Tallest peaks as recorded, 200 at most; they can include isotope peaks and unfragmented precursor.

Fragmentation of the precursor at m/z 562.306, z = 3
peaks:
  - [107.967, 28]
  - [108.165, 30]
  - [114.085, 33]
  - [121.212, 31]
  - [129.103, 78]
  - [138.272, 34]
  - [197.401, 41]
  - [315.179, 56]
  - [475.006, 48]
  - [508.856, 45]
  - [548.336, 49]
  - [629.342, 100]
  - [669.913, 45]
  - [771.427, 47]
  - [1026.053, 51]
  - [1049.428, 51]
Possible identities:
1. KWGGTVVAEPQQKEK | 0.60
Precursor neutral mass: 1683.896 Da
Peak annotations: 315.179 = b2, 629.342 = b6, 129.103 = y1-H2O

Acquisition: Organism of origin: Homo sapiens. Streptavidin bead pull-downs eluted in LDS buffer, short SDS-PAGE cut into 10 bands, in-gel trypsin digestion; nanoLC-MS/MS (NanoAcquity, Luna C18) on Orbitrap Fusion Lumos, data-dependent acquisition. The sample: strain: HepG2; material: cell lysate; extract: biotinylated RNA probe streptavidin pull-down; fraction: gel band 05. Proteolysis was carried out with trypsin. The peptides were measured on Orbitrap Fusion Lumos.